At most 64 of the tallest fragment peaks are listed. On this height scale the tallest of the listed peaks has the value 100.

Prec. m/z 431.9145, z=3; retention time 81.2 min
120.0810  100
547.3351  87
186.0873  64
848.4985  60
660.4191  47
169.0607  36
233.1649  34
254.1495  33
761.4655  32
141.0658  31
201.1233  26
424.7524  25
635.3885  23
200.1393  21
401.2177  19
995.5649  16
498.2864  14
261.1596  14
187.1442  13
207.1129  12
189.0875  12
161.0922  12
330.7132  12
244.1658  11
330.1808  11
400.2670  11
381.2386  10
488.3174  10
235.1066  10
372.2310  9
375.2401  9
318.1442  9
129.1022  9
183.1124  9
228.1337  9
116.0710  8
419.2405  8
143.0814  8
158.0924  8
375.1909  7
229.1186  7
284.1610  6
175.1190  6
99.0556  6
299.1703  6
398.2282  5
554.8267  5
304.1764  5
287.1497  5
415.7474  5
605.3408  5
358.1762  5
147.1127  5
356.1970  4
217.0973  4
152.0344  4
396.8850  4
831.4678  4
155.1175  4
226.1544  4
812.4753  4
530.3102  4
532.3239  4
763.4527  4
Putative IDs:
- ANLFSTIFRPK (99%)
Monoisotopic mass: 1292.7241 Da | Precursor error: -1.9 ppm | Share of listed intensity explained: 71% | Cleavages seen: 9 of 10 | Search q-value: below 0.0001 | Residues the ladder does not order: A1-N2
Explained peaks: 120.0810 [Imm-F] | 129.1022 [y_1-H2O] | 147.1127 [y_1] | 158.0924 [a_2] | 161.0922 [int. ST-CO] | 169.0607 [b_2-NH3] | 186.0873 [b_2] | 189.0875 [int. ST] | 200.1393 [int. NL-CO] | 207.1129 [int. FS-CO] | 217.0973 [int. FS-H2O] | 226.1544 [y_2-H2O] | 228.1337 [int. NL] | 233.1649 [int. LF-CO] | 235.1066 [int. FS] | 244.1658 [y_2] | 261.1596 [int. LF] | 299.1703 [b_3] | 304.1764 [int. FR] | 330.7132 [y_5++] | 372.2310 [y_6-H2O++] | 381.2386 [y_6++] | 400.2670 [y_3] | 415.7474 [y_7-H2O++] | 424.7524 [y_7++] | 498.2864 [y_8++] | 530.3102 [y_4-NH3] | 547.3351 [y_4] | 554.8267 [y_9++] | 660.4191 [y_5] | 761.4655 [y_6] | 831.4678 [y_7-NH3] | 848.4985 [y_7] | 995.5649 [y_8]

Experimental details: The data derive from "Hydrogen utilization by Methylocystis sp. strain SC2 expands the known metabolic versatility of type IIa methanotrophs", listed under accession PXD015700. The sample is from Methylocystis hydrogenophila. The sample: strain: SC2; material: cells. Proteins were subjected to digestion with trypsin. Instrument of acquisition: Q Exactive.